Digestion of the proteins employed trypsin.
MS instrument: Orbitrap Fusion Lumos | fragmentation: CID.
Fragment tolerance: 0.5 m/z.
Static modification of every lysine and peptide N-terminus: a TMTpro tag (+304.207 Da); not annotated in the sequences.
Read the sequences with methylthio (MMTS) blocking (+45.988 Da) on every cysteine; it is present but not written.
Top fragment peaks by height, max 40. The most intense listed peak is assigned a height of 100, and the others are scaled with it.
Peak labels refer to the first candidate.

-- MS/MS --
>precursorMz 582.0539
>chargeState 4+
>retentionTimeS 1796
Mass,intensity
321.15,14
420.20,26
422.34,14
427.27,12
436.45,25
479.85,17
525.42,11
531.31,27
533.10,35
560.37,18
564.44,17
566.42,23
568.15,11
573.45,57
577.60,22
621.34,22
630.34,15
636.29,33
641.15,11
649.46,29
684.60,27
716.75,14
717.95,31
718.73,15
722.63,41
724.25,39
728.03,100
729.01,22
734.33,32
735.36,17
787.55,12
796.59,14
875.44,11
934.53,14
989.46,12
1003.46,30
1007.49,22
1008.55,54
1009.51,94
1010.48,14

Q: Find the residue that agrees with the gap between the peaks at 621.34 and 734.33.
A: Delta = 112.99; match: leucine or isoleucine (L/I) (residue mass 113.08).

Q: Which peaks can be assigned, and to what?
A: y6(2+) 533.10, y8(2+) 641.15, y9(2+) 684.60, y10(2+) 728.03, y11(2+) 796.59, y14(3+) 636.29, b1 420.20, b3 621.34, b4 734.33, b5(2+) 436.45, b14(3+) 717.95, y11-18(2+) 787.55, b6(2+) or y10-18(3+) 479.85, parent-18(4+) 577.60, b4 iso1 735.36

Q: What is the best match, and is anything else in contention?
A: DSNLHSSTDKEQAER
Estimated confidence: 99%

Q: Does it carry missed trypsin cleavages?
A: 1 (after K10).

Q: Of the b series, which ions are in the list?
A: b1, b3, b4, b5 and b14.

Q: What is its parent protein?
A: MAP7 domain-containing protein 3 (MAP7D3, Q8IWC1), residues 228 to 242.

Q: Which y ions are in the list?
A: y6, y8, y9, y10, y11 and y14.